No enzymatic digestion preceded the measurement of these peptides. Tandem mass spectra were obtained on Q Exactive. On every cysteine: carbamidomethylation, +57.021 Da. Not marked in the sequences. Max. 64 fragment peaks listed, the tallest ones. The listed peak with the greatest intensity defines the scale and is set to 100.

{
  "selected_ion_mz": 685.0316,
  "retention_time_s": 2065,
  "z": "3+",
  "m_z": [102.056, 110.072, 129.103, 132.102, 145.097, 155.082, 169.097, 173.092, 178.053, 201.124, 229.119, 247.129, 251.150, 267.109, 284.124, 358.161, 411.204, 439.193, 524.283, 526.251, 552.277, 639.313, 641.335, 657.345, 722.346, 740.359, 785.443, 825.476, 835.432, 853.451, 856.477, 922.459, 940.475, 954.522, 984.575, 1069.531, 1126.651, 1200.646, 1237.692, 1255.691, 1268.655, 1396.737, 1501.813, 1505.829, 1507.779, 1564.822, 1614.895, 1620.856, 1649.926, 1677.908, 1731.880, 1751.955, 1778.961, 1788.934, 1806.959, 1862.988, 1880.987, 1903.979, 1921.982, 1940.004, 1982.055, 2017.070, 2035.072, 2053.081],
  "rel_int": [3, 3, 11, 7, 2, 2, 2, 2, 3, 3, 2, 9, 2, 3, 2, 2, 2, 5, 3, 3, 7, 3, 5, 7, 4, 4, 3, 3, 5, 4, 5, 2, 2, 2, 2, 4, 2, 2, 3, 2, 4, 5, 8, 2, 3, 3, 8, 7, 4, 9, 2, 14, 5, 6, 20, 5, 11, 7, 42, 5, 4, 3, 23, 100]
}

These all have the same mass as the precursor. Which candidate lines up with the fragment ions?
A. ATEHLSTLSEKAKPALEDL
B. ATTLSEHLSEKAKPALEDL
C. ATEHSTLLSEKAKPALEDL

Option: A; peptide: ATEHLSTLSEKAKPALEDL.

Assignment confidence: 99%
Ions assigned: 132.102 is y1, 247.129 is y2, 657.345 is y6, 785.443 is y7, 856.477 is y8, 984.575 is y9, 1200.646 is y11, 1501.813 is y14, 1614.895 is y15, 1751.955 is y16, 1880.987 is y17, 1982.055 is y18, 173.092 is b2, 439.193 is b4, 552.277 is b5, 639.313 is b6, 740.359 is b7, 853.451 is b8, 940.475 is b9, 1268.655 is b12, 1396.737 is b13, 1564.822 is b15, 1677.908 is b16, 1806.959 is b17, 1921.982 is b18, 229.119 is y2-H2O, 358.161 is y3-H2O, 1862.988 is y17-H2O, 155.082 is b2-H2O, 284.124 is b3-H2O, 722.346 is b7-H2O, 835.432 is b8-H2O, 922.459 is b9-H2O, 526.251 is b10-H2O^2+, 1788.934 is b17-H2O, 1903.979 is b18-H2O, 145.097 is a2, 524.283 is a5, 1649.926 is a16, 1778.961 is a17, 2053.081 is p, 169.097 is int(PA), 201.124 is int(LS), 251.150 is int(HL), 267.109 is int(EH), 102.056 is immonium E, 110.072 is immonium H